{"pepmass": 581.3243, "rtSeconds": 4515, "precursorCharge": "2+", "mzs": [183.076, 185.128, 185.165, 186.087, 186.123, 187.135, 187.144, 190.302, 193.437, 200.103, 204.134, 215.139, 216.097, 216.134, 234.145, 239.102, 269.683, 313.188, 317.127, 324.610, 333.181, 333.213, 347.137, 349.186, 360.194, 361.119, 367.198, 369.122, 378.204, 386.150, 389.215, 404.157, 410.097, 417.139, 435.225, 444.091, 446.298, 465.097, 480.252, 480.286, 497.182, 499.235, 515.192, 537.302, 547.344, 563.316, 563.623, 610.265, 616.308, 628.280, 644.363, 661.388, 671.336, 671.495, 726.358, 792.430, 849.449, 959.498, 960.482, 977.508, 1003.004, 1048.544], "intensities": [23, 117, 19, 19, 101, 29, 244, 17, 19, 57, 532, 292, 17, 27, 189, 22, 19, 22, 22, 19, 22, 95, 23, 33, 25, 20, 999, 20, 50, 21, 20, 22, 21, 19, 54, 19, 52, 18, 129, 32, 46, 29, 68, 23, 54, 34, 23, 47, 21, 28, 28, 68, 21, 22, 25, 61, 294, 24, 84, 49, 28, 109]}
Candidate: IAQGMNTLVSK
Confidence in the match: highly likely
Also possible: none close
Modifications: none
Monoisotopic mass: 1160.6223 Da
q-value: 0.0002
Protein's organism: Chlorobaculum tepidum
Neutral mass: 1160.634 Da
Interpreted peaks:
y(8)	849.449
y(2)	234.145
y(9)-H2O^2	480.252
b(2)	185.128
y(10)	1048.544
y(3)	333.213
y(9)-NH3	960.482
y(6)	661.388
y(7)	792.430
y(5)	547.344
y(4)	446.298
y(9)	977.508
y(6)-NH3	644.363
y(2)-H2O	216.134
y(9)-H2O	959.498
internal-MNT	347.137
internal-GMNT	404.157
internal-QGM	317.127
b(3)	313.188

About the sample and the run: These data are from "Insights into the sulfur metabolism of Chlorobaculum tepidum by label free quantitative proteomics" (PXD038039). The sample was taken from Chlorobaculum tepidum TLS. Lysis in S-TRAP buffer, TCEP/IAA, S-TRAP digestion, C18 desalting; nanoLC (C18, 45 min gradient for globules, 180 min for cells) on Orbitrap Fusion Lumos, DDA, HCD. Sample conditions: material: whole cell lysate; time: 40 hours post incubation. Protease: trypsin. The spectra were recorded with HCD fragmentation.